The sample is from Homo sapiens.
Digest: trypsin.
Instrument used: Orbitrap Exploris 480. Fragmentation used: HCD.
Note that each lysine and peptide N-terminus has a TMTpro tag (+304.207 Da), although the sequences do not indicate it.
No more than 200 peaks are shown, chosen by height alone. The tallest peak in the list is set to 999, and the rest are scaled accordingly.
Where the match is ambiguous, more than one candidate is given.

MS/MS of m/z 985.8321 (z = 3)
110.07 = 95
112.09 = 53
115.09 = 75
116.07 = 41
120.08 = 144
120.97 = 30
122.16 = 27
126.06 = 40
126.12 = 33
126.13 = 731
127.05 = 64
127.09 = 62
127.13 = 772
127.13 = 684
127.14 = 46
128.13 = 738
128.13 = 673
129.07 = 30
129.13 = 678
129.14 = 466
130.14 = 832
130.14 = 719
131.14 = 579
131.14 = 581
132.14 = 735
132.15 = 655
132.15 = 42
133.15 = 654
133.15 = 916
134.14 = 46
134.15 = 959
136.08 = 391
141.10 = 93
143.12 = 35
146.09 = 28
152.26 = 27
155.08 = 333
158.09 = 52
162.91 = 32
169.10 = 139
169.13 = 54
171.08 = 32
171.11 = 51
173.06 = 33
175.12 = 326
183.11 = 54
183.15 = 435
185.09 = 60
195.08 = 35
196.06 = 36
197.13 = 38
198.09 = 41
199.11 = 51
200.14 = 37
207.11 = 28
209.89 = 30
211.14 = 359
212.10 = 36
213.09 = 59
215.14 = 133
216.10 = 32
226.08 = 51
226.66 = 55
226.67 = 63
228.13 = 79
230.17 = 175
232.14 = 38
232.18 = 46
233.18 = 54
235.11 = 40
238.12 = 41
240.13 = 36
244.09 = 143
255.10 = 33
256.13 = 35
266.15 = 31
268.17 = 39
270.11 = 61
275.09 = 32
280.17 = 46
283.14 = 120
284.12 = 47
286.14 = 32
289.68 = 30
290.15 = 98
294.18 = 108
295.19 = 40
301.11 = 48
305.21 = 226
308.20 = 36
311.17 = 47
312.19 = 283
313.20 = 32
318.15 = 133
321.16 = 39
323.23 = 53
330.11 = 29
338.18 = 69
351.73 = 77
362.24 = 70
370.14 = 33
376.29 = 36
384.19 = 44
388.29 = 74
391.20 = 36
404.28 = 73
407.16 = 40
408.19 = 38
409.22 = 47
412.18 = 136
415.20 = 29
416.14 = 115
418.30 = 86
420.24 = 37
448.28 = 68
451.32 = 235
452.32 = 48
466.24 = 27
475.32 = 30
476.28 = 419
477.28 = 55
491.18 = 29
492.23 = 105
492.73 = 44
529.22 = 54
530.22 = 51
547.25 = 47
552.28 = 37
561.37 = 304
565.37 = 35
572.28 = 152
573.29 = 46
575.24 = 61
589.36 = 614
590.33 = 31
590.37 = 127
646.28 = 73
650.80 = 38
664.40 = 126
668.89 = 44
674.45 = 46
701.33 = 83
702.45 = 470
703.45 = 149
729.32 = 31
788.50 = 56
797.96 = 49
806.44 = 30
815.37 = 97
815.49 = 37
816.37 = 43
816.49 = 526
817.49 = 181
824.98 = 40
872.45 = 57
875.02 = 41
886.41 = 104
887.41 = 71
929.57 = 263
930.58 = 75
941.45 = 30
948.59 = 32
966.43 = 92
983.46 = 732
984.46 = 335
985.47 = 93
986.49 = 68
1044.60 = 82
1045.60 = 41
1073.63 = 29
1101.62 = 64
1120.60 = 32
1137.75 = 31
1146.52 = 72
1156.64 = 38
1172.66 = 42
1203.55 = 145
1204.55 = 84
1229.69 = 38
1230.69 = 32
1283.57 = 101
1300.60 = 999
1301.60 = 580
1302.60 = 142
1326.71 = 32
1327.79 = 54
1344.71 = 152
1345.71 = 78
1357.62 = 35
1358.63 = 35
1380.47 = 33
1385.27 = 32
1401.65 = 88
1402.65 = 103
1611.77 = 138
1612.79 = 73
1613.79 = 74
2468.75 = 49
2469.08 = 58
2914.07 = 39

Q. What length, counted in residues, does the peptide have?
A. 25 residues long.

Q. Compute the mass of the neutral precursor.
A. The neutral mass is 2954.474 Da, from (m/z − 1.00728) × 3.

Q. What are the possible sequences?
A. GNILNLN(+0.98)GAGDPLTPGYPANEYAYR (99%)

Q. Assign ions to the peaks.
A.
- 112.09: immonium R-17
- 126.12: tag reporter
- 126.13: tag reporter
- 127.09: internal PG-28
- 127.13: tag reporter
- 127.13: tag reporter
- 127.14: tag reporter
- 128.13: tag reporter
- 128.13: tag reporter
- 129.07: internal GA
- 129.13: tag reporter
- 129.14: tag reporter
- 130.14: tag reporter
- 130.14: tag reporter
- 131.14: tag reporter
- 131.14: tag reporter
- 132.14: tag reporter
- 132.15: tag reporter
- 132.15: tag reporter
- 133.15: tag reporter
- 133.15: tag reporter
- 134.14: tag reporter
- 134.15: tag reporter
- 136.08: immonium Y
- 141.10: internal PA-28
- 155.08: internal PG
- 158.09: y1-17
- 169.10: internal PA
- 171.11: internal TP-28
- 173.06: internal N(+0.98)G
- 175.12: y1
- 183.15: internal PL-28
- 185.09: internal DP-28
- 197.13: internal LT-18
- 199.11: internal TP
- 200.14: internal NI-28
- 207.11: internal YA-28
- 211.14: internal PL
- 213.09: internal DP
- 215.14: internal LT
- 216.10: internal NE-28
- 226.08: internal NE-18
- 228.13: internal NI
- 235.11: internal YA
- 238.12: internal TPG-18
- 244.09: internal NE
- 256.13: internal TPG
- 270.11: internal GDP
- 283.14: internal PAN
- 286.14: internal LN(+0.98)G
- 294.18: internal PLT-18
- 295.19: internal PLT-18 M+1
- 301.11: internal N(+0.98)GAG
- 305.21: intact tag
- 312.19: internal PLT
- 313.20: internal PLT M+1
- 318.15: internal PGY
- 321.16: y2-17
- 338.18: y2
- 362.24: b1
- 407.16: internal NEY
- 408.19: y6^2
- 409.22: y3
- 412.18: internal PANE
- 415.20: internal PGYP
- 448.28: a2
- 476.28: b2
- 477.28: b2 M+1
- 492.23: y8^2
- 492.73: y8^2 M+1
- 561.37: a3
- 572.28: y4
- 573.29: y4 M+1
- 575.24: internal PANEY
- 589.36: b3
- 590.37: b3 M+1
- 646.28: internal PANEYA
- 650.80: y11^2
- 674.45: a4
- 701.33: y5
- 702.45: b4
- 703.45: b4 M+1
- 788.50: a5
- 815.37: y6
- 816.37: y6 M+1
- 816.49: b5
- 817.49: b5 M+1
- 886.41: y7
- 929.57: b6
- 930.58: b6 M+1
- 966.43: y8-17
- 983.46: y8
- 984.46: y8 M+1
- 985.47: y8 M+2
- 1044.60: b7
- 1045.60: b7 M+1
- 1073.63: a8
- 1101.62: b8
- 1146.52: y9
- 1172.66: b9
- 1203.55: y10
- 1204.55: y10 M+1
- 1229.69: b10
- 1230.69: b10 M+1
- 1283.57: y11-17
- 1300.60: y11
- 1301.60: y11 M+1
- 1302.60: y11 M+2
- 1326.71: b11-18
- 1344.71: b11
- 1345.71: b11 M+1
- 1401.65: y12
- 1402.65: y12 M+1
- 1611.77: y14
- 1612.79: y14 M+1
- 1613.79: y14 M+2

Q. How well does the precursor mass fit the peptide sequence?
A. The computed m/z is 985.8318; the error is therefore +0.3 ppm.